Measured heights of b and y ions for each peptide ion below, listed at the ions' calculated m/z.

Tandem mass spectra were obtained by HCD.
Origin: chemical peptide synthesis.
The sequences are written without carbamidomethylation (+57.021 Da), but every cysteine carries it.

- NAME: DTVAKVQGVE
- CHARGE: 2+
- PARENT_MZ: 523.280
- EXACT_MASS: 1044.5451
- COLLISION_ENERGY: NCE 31
mz,Rel. Int.,ion
148.0604,100,y1
217.0819,36,b2
247.1288,10,y2
304.1503,4,y3
316.1503,13,b3
387.1874,9,b4
415.2425,6,y8++
432.2089,8,y4
531.2773,6,y5
614.3508,11,b6
659.3723,18,y6
730.4094,57,y7
742.4094,10,b7
799.4308,40,b8
829.4778,37,y8
898.4993,9,b9

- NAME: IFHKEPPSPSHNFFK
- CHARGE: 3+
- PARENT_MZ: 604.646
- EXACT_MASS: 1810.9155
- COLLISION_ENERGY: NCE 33
mz,Rel. Int.,ion
147.1128,54,y1
261.1598,16,b2
294.1812,26,y2
346.6794,11,y5++
376.7081,19,b6++
390.1954,4,y6++
398.2187,56,b3
425.2345,8,b7++
438.7218,70,y7++
441.2496,9,y3
468.7505,15,b8++
482.2378,5,y8++
526.3137,20,b4
530.7642,16,y9++
555.2925,30,y4
579.2905,100,y10++
629.3224,4,b11++
643.8118,4,y11++
655.3562,43,b5
686.3439,16,b12++
692.3515,29,y5
707.8593,18,y12++
752.4090,10,b6
759.8781,8,b13++
776.3888,34,y13++
779.3835,32,y6
833.4122,4,b14++
849.9230,5,y14++
876.4363,96,y7
936.4938,9,b8
963.4683,34,y8
1060.5210,25,y9
1157.5739,37,y10
1286.6165,5,y11
1414.7114,5,y12

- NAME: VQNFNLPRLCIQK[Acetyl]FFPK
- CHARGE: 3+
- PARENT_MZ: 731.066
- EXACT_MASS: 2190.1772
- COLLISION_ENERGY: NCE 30
mz,Rel. Int.,ion
147.1128,5,y1
228.1343,42,b2
244.1656,41,y2
342.1772,10,b3
391.2340,10,y3
489.2456,4,b4
538.3024,2,y4
689.8868,1,y10++
708.4079,3,y5
716.3726,1,b6
738.4132,38,y11++
794.9553,12,y12++
836.4665,2,y6
851.9767,30,y13++
925.5109,26,y14++
949.5505,1,y7
974.5167,13,b15++
982.5324,100,y15++
1046.5616,7,y16++

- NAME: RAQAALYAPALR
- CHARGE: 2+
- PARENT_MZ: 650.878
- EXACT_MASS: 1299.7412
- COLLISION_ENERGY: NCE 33
mz,Rel. Int.,ion
175.1190,100,y1
228.1455,6,b2
288.2030,4,y2
356.2041,3,b3
387.7165,11,b7++
423.2350,16,b8++
427.2412,5,b4
456.2929,16,y4
471.7614,8,b9++
498.2783,7,b5
507.2800,3,b10++
527.3300,12,y5
611.3624,21,b6
690.3933,17,y6
774.4257,31,b7
803.4774,14,y7
845.4628,76,b8
874.5145,17,y8
942.5156,6,b9
945.5516,17,y9
1013.5527,40,b10
1073.6102,17,y10
1126.6367,37,b11
1144.6473,38,y11

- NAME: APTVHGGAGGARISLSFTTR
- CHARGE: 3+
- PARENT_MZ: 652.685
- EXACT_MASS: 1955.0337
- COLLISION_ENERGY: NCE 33
mz,Rel. Int.,ion
169.0972,12,b2
175.1190,12,y1
270.1448,12,b3
369.2133,4,b4
506.2722,4,b5
563.2936,6,b6
611.3148,1,y5
633.3517,2,y12++
668.8702,1,y13++
697.3810,14,y14++
716.8864,4,b16++
724.3988,2,y6
725.8917,92,y15++
794.4211,100,y16++
811.4308,4,y7
843.9553,23,y17++
894.4792,33,y18++
924.5149,2,y8
943.0056,4,y19++

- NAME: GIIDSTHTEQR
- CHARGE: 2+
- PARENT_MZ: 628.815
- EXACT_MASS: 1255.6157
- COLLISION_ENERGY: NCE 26
mz,Rel. Int.,ion
171.1128,16,b2
175.1190,6,y1
284.1969,8,b3
303.1775,28,y2
335.6670,3,y5++
386.1908,2,y6++
399.2238,8,b4
429.7068,17,y7++
432.2201,9,y3
486.2558,3,b5
487.2203,34,y8++
533.2678,22,y4
543.7623,100,y9++
587.3035,3,b6
600.3044,5,y10++
670.3267,28,y5
724.3624,9,b7
771.3744,18,y6
825.4101,5,b8
858.4064,26,y7
954.4527,13,b9
973.4333,52,y8
1082.5112,4,b10
1086.5175,20,y9

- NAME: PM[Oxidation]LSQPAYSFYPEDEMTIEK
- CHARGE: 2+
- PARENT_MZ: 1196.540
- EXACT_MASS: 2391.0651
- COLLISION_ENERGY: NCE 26
mz,Rel. Int.,ion
245.0954,27,b2
276.1554,12,y2
358.1795,40,b3
389.2395,6,y3
445.2115,17,b4
490.2871,6,y4
573.2701,100,b5
741.3600,7,b7
750.3702,14,y6
904.4233,23,b8
991.4553,7,b9
1074.4957,6,y18++
1091.4926,80,y9
1138.5238,13,b10
1254.5558,31,y10
1301.5870,29,b11
1401.6243,7,y11
1488.6562,33,y12
1651.7196,6,y13
1819.8094,28,y15

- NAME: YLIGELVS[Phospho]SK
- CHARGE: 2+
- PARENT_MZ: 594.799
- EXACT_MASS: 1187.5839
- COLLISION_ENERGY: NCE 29
mz,Rel. Int.,ion
147.1128,7,y1
277.1547,100,b2
390.2387,5,b3
401.1432,10,y3
456.7255,6,y8++
576.3028,5,b5
613.2957,13,y5
689.3868,2,b6
742.3383,5,y6
788.4553,3,b7
799.3597,73,y7
912.4438,92,y8
1025.5278,11,y9

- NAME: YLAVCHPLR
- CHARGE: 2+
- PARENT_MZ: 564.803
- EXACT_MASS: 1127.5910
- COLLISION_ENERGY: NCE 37
mz,Rel. Int.,ion
175.1190,16,y1
261.6610,4,y4++
277.1547,44,b2
288.2030,2,y2
341.6763,10,y5++
348.1918,18,b3
385.2558,37,y3
391.2105,6,y6++
426.7291,8,y7++
483.2711,4,y8++
522.3147,25,y4
682.3453,50,y5
781.4138,37,y6
852.4509,100,y7
965.5349,13,y8

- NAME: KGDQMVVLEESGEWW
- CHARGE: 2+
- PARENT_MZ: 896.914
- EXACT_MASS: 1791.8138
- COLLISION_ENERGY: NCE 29
mz,Rel. Int.,ion
205.0972,32,y1
301.1506,4,b3
379.6969,2,b7++
391.1765,100,y2
429.2092,4,b4
436.2390,2,b8++
500.7602,8,b9++
520.2191,2,y3
560.2497,14,b5
565.2816,7,b10++
577.2405,2,y4
608.7975,2,b11++
637.3083,3,b12++
659.3181,54,b6
664.2725,6,y5
701.8296,3,b13++
758.3865,74,b7
793.3151,4,y6
794.8692,29,b14++
871.4706,45,b8
922.3577,5,y7
1000.5132,37,b9
1035.4418,4,y8
1129.5558,28,b10
1134.5103,2,y9
1216.5878,12,b11
1273.6093,10,b12
1402.6519,77,b13
1588.7312,2,b14

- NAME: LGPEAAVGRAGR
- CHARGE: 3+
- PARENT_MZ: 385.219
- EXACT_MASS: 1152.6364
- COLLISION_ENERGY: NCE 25
mz,Rel. Int.,ion
171.1128,6,b2
308.1879,1,y6++
343.7065,6,y7++
379.2250,32,y8++
443.7463,34,y9++
492.2727,48,y10++
520.7834,100,y11++

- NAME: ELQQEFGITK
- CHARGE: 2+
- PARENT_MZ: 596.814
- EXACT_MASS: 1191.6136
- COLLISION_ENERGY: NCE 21
mz,Rel. Int.,ion
147.1128,17,y1
243.1339,21,b2
248.1605,79,y2
361.2445,10,y3
371.1925,16,b3
411.7214,7,y7++
418.2660,56,y4
475.7507,96,y8++
499.2511,5,b4
532.2928,11,y9++
565.3344,64,y5
628.2937,8,b5
694.3770,67,y6
775.3621,4,b6
822.4356,100,y7
832.3835,2,b7
945.4677,9,b8
950.4942,46,y8
1046.5153,3,b9